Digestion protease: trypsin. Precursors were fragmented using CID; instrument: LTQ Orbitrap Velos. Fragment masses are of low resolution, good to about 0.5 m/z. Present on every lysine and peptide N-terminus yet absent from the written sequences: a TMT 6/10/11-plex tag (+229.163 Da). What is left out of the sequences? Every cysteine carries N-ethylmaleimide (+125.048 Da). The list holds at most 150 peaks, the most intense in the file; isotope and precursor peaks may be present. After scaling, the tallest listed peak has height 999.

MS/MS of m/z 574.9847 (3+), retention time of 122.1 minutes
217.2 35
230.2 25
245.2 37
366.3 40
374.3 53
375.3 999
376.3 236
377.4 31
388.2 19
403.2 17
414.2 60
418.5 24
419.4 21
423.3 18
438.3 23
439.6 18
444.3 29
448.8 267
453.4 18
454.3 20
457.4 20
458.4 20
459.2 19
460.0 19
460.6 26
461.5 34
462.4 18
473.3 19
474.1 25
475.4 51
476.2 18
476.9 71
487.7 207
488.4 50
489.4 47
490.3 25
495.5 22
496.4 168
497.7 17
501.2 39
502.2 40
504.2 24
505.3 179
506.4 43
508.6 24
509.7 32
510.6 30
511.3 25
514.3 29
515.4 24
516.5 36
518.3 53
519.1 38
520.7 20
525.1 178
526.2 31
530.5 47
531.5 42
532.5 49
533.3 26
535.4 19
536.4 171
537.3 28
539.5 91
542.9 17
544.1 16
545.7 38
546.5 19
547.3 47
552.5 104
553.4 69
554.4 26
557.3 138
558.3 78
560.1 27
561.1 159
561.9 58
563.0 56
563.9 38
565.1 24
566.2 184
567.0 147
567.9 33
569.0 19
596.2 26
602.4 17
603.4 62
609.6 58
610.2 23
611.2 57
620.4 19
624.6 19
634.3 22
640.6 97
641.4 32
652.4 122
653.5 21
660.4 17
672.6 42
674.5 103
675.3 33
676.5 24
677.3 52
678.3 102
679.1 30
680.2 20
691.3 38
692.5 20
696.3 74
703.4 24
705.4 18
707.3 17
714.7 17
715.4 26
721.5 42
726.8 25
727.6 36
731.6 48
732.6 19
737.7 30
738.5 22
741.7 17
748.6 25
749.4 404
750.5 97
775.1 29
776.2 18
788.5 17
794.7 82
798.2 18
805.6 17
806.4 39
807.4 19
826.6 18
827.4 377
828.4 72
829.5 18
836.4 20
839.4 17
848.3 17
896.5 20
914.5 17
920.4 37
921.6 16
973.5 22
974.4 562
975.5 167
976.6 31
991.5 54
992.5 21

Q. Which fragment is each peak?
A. y1 376.3; y2 505.3; y3 652.4; y4 749.4; y4^2 375.3; y5 896.5; y5^2 448.8; b4 696.3; b5 827.4; b6 974.4; b6^2 487.7; b7^2 536.4; b4-18 678.3; y3 isotope 653.5; y4 isotope 750.5; b5 isotope 828.4; b6 isotope 975.5

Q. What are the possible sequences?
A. FFTAMFPFEK
Reliability: 0.99

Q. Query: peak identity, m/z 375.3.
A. Ion: y4^2. m/z: 375.3. Corresponds to the last 4 residues (PFEK), charge 2+.